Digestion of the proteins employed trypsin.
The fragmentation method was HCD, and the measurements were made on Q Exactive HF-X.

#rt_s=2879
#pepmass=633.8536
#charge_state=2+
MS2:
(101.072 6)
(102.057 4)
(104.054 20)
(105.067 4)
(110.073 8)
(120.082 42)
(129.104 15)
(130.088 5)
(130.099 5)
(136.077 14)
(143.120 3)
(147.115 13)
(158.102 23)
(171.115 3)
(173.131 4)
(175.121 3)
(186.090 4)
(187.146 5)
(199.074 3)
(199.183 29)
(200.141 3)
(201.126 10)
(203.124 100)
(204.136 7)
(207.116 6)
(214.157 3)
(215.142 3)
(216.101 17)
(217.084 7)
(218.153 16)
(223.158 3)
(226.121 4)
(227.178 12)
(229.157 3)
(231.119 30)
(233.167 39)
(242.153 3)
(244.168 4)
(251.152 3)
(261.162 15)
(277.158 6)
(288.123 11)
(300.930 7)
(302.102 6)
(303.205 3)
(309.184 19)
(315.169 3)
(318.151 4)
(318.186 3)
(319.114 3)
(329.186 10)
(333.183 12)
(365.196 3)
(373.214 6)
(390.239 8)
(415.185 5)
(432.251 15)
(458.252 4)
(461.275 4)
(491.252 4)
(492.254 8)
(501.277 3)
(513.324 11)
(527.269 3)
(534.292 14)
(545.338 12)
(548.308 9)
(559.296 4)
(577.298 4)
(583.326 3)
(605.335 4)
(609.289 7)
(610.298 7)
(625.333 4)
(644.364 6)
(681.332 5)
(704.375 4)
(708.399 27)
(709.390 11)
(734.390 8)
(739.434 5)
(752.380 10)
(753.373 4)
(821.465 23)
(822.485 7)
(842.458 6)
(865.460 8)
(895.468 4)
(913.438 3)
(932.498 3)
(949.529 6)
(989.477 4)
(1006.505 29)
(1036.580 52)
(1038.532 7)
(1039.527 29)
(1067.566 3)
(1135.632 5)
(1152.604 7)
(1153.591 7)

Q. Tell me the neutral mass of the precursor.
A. The m/z less the proton mass (1.00728), all multiplied by 2, is 1265.693 Da.

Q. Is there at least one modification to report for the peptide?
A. No reportable modification.

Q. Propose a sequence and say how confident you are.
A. MVSQLYIVDAK
Est. probability: 99%

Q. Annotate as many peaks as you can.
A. 147.12 y1; 218.15 y2; 333.18 y3; 432.25 y4; 545.34 y5; 708.40 y6; 1036.58 y9; 1135.63 y10; 231.12 b2; 318.15 b3; 559.30 b5; 129.10 y1-H2O; 130.09 y1-NH3; 200.14 y2-H2O; 201.13 y2-NH3; 315.17 y3-H2O; 203.12 a2; 625.33 precursor-NH3^2+; 329.19 int(SQL); 491.25 int(YIVD); 492.25 int(SQLY); 101.07 imm Q; 104.05 imm M; 136.08 imm Y

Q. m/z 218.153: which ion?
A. Ion: y2. m/z: 218.153. Corresponds to the last 2 residues (AK), charge 1+.

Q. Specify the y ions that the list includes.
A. y1, y2, y3, y4, y5, y6, y9 and y10.

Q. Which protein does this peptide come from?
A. Isoleucine--tRNA ligase (ileS, A0AB35FYW9, Leuconostoc gelidum), residues 857 to 867 (not unique: other genes encoding it, 1).